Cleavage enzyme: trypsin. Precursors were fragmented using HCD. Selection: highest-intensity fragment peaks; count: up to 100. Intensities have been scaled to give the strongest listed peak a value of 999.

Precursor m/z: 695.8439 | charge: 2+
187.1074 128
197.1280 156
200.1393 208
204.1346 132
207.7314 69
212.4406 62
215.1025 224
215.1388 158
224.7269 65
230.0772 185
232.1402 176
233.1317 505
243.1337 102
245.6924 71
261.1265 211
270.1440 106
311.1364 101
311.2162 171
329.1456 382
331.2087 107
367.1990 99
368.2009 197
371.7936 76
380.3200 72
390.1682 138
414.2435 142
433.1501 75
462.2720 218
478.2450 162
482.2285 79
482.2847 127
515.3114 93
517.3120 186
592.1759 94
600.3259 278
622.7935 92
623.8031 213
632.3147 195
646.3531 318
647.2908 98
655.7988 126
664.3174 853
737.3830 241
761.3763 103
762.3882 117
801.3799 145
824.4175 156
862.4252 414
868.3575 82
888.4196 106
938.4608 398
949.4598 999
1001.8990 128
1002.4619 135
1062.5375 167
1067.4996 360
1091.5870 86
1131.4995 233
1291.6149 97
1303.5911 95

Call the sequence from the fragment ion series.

Precursor m/z = 695.8439, charge = 2+, neutral mass = 1389.673 Da.

From a start of water plus a proton (19.018), the y ions read from the C-terminal end:
y(n) 517.3120: +498.2942 = a gap, not read here
y(n) 646.3531: +129.0411 = E
y(n) 761.3763: +115.0232 = D
y(n) 862.4252: +101.0489 = T
y(n) 949.4598: +87.0346 = S
y(n) 1062.5375: +113.0777 = L/I
y(n) 1291.6149: +229.0774 = a gap, perhaps D + N
The gap from the last y ion to the whole peptide (MH+) is 99.07, which corresponds to V

Stepping through the b ions from the N-terminus, beginning from a proton (1.007):
b2 215.1025: +214.0952 = a gap, perhaps D + V
b3 329.1456: +114.0431 = N

Between the cleavages of b 215.1025 and y 1291.6149, by the precursor mass: 115.03 = D

From these steps alone: VDNLSTDE<gap 498.2942>. I and L are not distinguished.

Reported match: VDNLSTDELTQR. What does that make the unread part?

Gap 498.2942 -> LTQR (498.291)
The peptide's calculated mass is 1389.674 Da.

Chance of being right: 99%
Interpreted peaks: 949.4598 y8, 862.4252 y7, 329.1456 b3, 646.3531 y5, 215.1025 b2, 517.3120 y4, 1062.5375 y9, 187.1074 a2, 761.3763 y6, 311.1364 b3-H2O, 1291.6149 y11
Probable co-eluting peptide: M[+15.9949]LENSHWM[+15.9949]VGR, charge 2, m/z 696.31; its peaks: 232.1402 y2, 261.1265 b2, 331.2087 y3, 390.1682 b3, 478.2450 y4, 801.3799 y6, 888.4196 y7, 1002.4619 y8, 1131.4995 y9